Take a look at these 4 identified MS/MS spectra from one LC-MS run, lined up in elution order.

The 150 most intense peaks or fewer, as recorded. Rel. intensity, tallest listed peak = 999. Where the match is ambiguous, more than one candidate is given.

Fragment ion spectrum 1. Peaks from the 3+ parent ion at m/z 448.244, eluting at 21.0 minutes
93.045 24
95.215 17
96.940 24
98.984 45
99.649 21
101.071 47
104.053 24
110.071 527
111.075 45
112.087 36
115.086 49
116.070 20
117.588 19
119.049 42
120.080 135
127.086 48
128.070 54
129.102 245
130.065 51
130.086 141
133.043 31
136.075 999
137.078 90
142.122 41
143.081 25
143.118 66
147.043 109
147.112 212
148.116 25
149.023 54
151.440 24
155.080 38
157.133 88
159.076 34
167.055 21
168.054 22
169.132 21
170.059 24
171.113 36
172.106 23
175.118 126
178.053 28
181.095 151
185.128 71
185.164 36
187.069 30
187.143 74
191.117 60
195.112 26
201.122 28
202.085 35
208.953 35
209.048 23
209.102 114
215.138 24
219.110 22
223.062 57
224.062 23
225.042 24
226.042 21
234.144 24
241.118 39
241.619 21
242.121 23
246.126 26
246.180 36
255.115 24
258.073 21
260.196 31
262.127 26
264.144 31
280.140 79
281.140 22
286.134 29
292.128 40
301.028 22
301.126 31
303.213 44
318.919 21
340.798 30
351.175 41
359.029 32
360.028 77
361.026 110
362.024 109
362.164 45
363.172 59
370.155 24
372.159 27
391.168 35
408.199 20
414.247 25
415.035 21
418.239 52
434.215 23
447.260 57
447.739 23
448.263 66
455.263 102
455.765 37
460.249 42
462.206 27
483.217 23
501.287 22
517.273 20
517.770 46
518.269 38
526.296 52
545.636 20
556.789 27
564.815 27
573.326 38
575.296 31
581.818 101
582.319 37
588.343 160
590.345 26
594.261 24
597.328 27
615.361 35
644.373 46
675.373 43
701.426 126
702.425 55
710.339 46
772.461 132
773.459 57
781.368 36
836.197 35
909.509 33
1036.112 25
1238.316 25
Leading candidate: YQAAHALGIDRK 99%
Molecular formula: C59H95N19O17; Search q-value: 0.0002; Residues whose order the peaks leave open: Y1-Q2, G8-I9
Annotation: 136.075 = imm. Y, 110.071 = imm. H, 129.102 = y1-H2O, 147.112 = y1, 588.343 = y5, 130.086 = y1-NH3, 772.461 = y7, 701.426 = y6, 209.102 = internal AH, 455.263 = y8++, 581.818 = y11-NH3++, 137.078 = imm. Y 13C, 157.133 = internal AL-CO, 280.140 = internal AAH, 185.128 = internal AL, 143.118 = internal LG-CO, 773.459 = y7 13C, 702.425 = y6 13C, 526.296 = y10++, 418.239 = y3, 115.086 = internal AA-CO, 101.071 = imm. Q, 111.075 = imm. H 13C, 303.213 = y2, 351.175 = internal AAHA, 292.128 = b2, 455.765 = y8++ 13C, 582.319 = y11-NH3++ 13C, 112.087 = imm. R-NH3, 171.113 = internal LG, 909.509 = y8, 286.134 = b5++, 143.081 = internal AA, 148.116 = y1 13C, 281.140 = internal AAH 13C, 408.199 = internal QAAH

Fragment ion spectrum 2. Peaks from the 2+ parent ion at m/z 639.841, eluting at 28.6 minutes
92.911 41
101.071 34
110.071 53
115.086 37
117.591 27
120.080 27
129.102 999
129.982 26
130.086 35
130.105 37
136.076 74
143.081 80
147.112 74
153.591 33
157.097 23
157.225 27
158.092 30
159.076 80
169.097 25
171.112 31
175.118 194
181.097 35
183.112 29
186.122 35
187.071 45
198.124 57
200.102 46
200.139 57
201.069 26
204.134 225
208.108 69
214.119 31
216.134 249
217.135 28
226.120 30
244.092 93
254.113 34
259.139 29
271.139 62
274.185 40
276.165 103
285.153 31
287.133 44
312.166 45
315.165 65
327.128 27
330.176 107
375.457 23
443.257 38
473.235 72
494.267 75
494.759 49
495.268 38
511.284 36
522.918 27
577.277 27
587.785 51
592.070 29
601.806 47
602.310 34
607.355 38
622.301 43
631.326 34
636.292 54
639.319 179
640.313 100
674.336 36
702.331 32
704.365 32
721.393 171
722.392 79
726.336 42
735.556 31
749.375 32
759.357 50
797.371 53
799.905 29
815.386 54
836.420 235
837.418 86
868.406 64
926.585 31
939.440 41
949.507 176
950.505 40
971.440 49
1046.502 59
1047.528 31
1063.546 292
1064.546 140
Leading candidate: SKNIDNLGYVR 99%
Molecular formula: C55H91N17O18; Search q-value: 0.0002; Residues whose order the peaks leave open: S1-K2, G8-Y9
Annotation: 1063.546 = y9, 216.134 = b2, 836.420 = y7, 175.118 = y1, 949.507 = y8, 721.393 = y6, 1064.546 = y9 13C, 330.176 = b3, 837.418 = y7 13C, 722.392 = y6 13C, 494.267 = y4, 136.076 = imm. Y, 198.124 = b2-H2O, 312.166 = b3-H2O, 274.185 = y2, 950.505 = y8 13C, 607.355 = y5, 443.257 = b4, 495.268 = y4 13C, 631.326 = precursor-NH3++, 704.365 = y6-NH3, 285.153 = internal NLG, 158.092 = y1-NH3, 217.135 = b2 13C
Probably mixed in: AAAQAAATFSDTR, charge 2, m/z 640.81; its peaks: 143.081 = b2, 214.119 = b3, 276.165 = y2, 726.336 = y6, 797.371 = y7, 868.406 = y8

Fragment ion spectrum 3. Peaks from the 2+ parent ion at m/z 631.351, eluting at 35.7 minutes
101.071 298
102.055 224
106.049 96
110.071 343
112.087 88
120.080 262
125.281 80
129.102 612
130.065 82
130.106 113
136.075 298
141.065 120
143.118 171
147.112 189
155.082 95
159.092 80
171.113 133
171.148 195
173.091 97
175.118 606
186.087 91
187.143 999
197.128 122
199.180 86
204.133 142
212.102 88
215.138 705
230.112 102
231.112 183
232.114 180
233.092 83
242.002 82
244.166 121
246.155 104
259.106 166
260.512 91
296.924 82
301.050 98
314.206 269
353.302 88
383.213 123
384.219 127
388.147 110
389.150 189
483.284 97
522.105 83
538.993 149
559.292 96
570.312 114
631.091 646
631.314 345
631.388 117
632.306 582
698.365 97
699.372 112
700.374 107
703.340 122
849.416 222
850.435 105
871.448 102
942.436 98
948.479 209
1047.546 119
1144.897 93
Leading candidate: TIVVTATDTGVGK 90%
Molecular formula: C54H96N14O20; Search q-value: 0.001; Residues whose order the peaks leave open: T1-I2, V4-V11
Annotation: 187.143 = a2, 215.138 = b2, 129.102 = y1-H2O, 314.206 = b3, 147.112 = y1, 204.133 = y2, 197.128 = b2-H2O, 130.106 = y1-H2O 13C

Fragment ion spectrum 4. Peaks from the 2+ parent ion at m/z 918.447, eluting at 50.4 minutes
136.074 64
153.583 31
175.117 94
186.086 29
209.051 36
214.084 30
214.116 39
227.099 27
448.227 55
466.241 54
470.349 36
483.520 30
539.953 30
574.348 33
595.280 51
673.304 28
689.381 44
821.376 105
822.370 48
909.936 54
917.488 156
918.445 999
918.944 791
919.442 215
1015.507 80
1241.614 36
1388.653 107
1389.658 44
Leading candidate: GFSRPVELEPEEAGYR 90%
Molecular formula: C81H122N22O27; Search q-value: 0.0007; Residues whose order the peaks leave open: G1-R4, P5-E9, P10-E11, A13-Y15
Annotation: 918.445 = precursor++, 918.944 = precursor++ 13C, 919.442 = precursor++ 13C2, 1388.653 = y12, 821.376 = y7, 175.117 = y1, 1015.507 = b9, 136.074 = imm. Y, 448.227 = b4, 466.241 = y4, 909.936 = precursor-NH3++, 595.280 = y5, 1389.658 = y12 13C, 1241.614 = b11

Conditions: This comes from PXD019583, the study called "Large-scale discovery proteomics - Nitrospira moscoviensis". Taxonomy: Nitrospira moscoviensis. Recorded for this sample: run type: fraction series; strain: M-1; genome: NZ_CP011801.1; material: cells; medium: NOB mineral salts medium with nitrite; setting: membrane bioreactor, steady state; extract: soluble protein fraction, high pH reversed-phase fractionated; fraction: high pH fraction 3. Cleavage enzyme: trypsin. These spectra were measured on Q Exactive.